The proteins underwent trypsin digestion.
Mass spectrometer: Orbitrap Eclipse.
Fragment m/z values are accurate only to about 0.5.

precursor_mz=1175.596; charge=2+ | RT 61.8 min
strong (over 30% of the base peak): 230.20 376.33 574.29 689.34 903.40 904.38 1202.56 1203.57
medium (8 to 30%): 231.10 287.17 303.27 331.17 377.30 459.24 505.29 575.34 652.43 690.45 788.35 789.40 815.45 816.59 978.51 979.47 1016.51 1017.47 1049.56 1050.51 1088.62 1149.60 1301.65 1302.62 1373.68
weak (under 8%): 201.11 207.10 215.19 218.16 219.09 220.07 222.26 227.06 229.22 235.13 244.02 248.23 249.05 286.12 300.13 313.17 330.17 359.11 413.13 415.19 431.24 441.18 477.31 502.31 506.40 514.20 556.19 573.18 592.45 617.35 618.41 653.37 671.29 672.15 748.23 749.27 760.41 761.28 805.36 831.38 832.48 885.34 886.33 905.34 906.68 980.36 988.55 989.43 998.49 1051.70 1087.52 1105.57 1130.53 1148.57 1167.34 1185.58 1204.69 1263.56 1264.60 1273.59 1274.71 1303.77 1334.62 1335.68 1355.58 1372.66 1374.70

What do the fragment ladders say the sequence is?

The neutral mass calculated from the precursor m/z 1175.596 and charge 2+ is 2349.177 Da.

Reading from the C-terminal end, the y series starts at water plus a proton (19.018):
y1 376.33: +357.31 = K(+229.16)
y2 505.29: +128.96 = E
y3 652.43: +147.14 = F
y4 815.45: +163.02 = Y
y5 978.51: +163.06 = Y
y6 1049.56: +71.05 = A
y7 1148.57: +99.01 = V
y8 1263.56: +114.99 = D
y9 1334.62: +71.06 = A
The whole peptide (MH+) lies 1015.56 above the last y ion, matching a gap, not read here

b fragments, read from the N-terminus, starting with one proton (1.007):
b1 331.17: +330.16 = T with the terminal +229.16
b2 459.24: +128.07 = Q
b3 574.29: +115.05 = D
b4 689.34: +115.05 = D
b5 788.35: +99.01 = V
b6 903.40: +115.05 = D
b7 1016.51: +113.11 = L/I
b8 1087.52: +71.01 = A
b9 1202.56: +115.04 = D
b10 1301.65: +99.09 = V
b11 1372.66: +71.01 = A

We match the spectrum to (+229.16)-TQDDVDIADVAYYFEK(+229.16), calculated mass 2349.178 Da. Caveat: nothing in these steps tells L from I.

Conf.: near certain, 99%
Matched peaks:
* 903.40 = b6
* 689.34 = b4
* 904.38 = b6+i
* 376.33 = y1
* 574.29 = b3
* 1202.56 = b9
* 690.45 = b4+i
* 331.17 = b1
* 505.29 = y2
* 652.43 = y3
* 815.45 = y4
* 1016.51 = b7
* 303.27 = a1
* 788.35 = b5
* 459.24 = b2
* 575.34 = b3+i
* 1017.47 = b7+i
* 1049.56 = y6
* 978.51 = y5
* 789.40 = b5+i
* 1301.65 = b10
* 377.30 = y1+i
* 1302.62 = b10+i
* 1087.52 = b8
* 653.37 = y3+i
* 1148.57 = y7
* 1372.66 = b11
* 506.40 = y2+i
* 885.34 = b6-H2O
* 431.24 = a2
* 441.18 = b2-H2O
* 1334.62 = y9
* 556.19 = b3-H2O
* 760.41 = a5
* 1185.58 = b9-NH3
* 988.55 = a7
* 671.29 = b4-H2O
* 1273.59 = a10
* 1263.56 = y8
* 831.38 = y12^2
* 998.49 = b7-H2O